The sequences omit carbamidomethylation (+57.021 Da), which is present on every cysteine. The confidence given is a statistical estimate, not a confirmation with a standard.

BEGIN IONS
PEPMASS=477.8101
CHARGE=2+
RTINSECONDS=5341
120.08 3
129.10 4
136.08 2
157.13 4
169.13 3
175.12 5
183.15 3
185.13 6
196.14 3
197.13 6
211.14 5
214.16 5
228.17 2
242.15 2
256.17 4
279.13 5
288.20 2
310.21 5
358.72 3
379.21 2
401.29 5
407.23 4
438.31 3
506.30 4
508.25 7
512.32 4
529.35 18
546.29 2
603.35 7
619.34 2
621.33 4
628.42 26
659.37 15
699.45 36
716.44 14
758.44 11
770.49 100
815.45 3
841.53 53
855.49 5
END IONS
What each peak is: 175.12 -> y(1)+ +R; 288.20 -> y(2)+ +L; 401.29 -> y(3)+ +I; 529.35 -> y(4)+ +Q; 628.42 -> y(5)+ +V; 699.45 -> y(6)+ +A; 770.49 -> y(7)+ +A; 841.53 -> y(8)+ +A; 185.13 -> b(2)+ +LA; 256.17 -> b(3)+ +A; 512.32 -> y(4)-NH3+; 157.13 -> a(2)+; 228.17 -> a(3)+; 214.16 -> int(QI-CO); 242.15 -> int(QI)
Putative peptide: LAAAVQILR (confidence 99%)
Mods: none | Calculated monoisotopic mass: 953.6022 Da | Error: +3.6 ppm | Intensity explained: 69% | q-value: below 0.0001 | Taxon: Toxoplasma gondii | Order not shown by the fragments: none

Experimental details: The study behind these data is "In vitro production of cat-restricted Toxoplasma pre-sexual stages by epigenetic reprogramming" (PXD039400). Organisms in this study: Homo sapiens and Toxoplasma gondii RH. Protease used: trypsin. Note that the instrument was Q Exactive HF.